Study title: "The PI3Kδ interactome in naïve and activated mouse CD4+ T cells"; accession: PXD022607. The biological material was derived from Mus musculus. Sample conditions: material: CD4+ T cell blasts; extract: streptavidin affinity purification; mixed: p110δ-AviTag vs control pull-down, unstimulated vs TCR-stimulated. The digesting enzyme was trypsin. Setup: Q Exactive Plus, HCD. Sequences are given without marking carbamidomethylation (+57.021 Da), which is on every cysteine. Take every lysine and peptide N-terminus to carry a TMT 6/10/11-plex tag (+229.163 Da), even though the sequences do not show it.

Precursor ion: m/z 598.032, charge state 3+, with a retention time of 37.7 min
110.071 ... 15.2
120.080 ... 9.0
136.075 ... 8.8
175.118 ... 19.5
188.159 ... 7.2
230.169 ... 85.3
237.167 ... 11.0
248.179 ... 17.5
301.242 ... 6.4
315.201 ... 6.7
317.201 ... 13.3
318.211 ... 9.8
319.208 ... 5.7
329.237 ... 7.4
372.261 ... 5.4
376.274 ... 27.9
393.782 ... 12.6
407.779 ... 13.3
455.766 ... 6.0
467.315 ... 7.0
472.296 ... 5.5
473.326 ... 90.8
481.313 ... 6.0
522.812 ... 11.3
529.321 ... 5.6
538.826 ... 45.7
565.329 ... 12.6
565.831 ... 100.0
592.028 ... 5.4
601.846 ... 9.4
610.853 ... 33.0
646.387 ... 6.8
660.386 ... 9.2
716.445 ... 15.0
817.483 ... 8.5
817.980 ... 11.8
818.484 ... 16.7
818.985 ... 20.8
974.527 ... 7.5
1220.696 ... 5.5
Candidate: VKGAFDGSVPK, 0.99
Elemental formula: C74[13C]12H141N16[15N]3O21; Matched intensity: 53%; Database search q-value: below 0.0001; Species: Mus musculus; Precursor neutral mass: 1791.074 Da; Residues whose order the peaks leave open: K2-G3, G7-S8
Annotation: 120.08 [imm(F)], 230.17 [intact tag], 237.17 [y2++], 301.24 [a1], 329.24 [b1], 372.26 [b3++], 376.27 [y1], 407.78 [b4++], 473.33 [y2], 481.31 [b5++], 538.83 [b6++], 592.03 [precursor-H2O+++], 601.85 [b8-H2O++], 610.85 [b8++], 660.39 [b9++], 716.45 [y5], 1220.70 [b8]